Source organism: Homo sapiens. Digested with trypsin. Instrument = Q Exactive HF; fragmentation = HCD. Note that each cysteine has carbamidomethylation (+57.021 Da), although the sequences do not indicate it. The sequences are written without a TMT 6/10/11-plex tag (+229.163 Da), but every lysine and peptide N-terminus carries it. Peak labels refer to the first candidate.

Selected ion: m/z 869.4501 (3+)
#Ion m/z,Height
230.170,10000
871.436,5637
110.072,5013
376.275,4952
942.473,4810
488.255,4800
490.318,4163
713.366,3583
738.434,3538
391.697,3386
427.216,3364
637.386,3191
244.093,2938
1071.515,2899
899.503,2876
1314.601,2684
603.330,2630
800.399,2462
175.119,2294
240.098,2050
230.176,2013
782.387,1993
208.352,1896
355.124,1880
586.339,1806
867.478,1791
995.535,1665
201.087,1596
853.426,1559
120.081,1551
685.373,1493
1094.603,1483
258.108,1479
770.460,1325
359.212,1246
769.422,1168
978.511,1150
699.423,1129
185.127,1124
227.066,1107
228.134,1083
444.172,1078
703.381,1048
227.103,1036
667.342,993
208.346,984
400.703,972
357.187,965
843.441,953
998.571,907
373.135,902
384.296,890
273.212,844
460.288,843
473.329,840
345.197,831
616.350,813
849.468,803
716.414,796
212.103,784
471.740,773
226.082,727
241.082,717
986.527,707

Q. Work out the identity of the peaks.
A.
376.275 → y1 +K
490.318 → y2 +N
637.386 → y3 +F
738.434 → y4 +T
867.478 → y5 +E
995.535 → y6 +Q
1094.603 → y7 +V
359.212 → b1 +E
488.255 → b2 +E
713.366 → b4 +PQ
800.399 → b5 +S
871.436 → b6 +A
942.473 → b7 +A
1071.515 → b8 +E
1314.601 → b10 +QD
849.468 → y5-H2O
978.511 → y6-NH3
782.387 → b5-H2O
853.426 → b6-H2O
685.373 → a4
843.441 → a6
201.087 → int AE
227.103 → int EP
228.134 → int VQ
240.098 → int EQ-H2O
244.093 → int QD
258.108 → int EQ
355.124 → int EQD-H2O
373.135 → int EQD
444.172 → int AEQD
120.081 → immonium F
230.170 → tag ion

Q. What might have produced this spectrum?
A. EEPQSAAEQDVVVQETFNK [secure, 99%]